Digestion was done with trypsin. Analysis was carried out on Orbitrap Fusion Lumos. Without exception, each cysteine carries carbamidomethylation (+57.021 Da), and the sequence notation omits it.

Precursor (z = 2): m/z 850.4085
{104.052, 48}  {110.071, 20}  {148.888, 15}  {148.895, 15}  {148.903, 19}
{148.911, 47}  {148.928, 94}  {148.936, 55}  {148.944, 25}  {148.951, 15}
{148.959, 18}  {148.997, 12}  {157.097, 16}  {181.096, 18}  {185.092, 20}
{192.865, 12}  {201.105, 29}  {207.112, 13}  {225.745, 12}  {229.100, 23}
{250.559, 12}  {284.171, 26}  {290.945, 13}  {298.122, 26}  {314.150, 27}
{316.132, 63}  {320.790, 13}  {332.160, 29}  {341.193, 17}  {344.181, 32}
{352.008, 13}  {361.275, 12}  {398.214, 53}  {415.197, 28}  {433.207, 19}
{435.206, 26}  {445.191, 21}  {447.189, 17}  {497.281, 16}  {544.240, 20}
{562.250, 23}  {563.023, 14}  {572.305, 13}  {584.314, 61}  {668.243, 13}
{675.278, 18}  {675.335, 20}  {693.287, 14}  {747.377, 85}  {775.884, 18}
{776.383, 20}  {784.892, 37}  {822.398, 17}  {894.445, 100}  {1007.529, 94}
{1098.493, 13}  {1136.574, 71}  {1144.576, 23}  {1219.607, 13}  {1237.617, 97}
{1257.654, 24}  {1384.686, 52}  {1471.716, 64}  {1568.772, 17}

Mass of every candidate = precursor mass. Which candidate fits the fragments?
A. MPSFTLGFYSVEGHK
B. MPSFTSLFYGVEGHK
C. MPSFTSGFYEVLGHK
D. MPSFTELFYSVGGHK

D, that is, MPSFTELFYSVGGHK. Ion types: b and y; matched: 10 for A, 10 for B, 10 for C and 17 for D.

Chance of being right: 0.99
Peaks accounted for:
y8: 894.445
y11: 1237.617
y9: 1007.529
y7: 747.377
y10: 1136.574
y13: 1471.716
b3: 316.132
y6: 584.314
y4: 398.214
y12: 1384.686
Imm-M: 104.052
y14^2: 784.892
int. TEL: 344.181
a2: 201.105
int. PSF: 332.160
int. PSF-18: 314.150
b3-18: 298.122
y2: 284.171
b2: 229.100
int. PSFTE: 562.250
b4-18: 445.191
Imm-H: 110.071
int. PSFTEL: 675.335
y14-17^2: 776.383
int. PS: 185.092
int. PSFT: 433.207
b6-18: 675.278
y14-18^2: 775.884
y14: 1568.772
y3: 341.193
int. VG: 157.097
y5: 497.281
b6: 693.287
y11-18: 1219.607
b9-18: 1098.493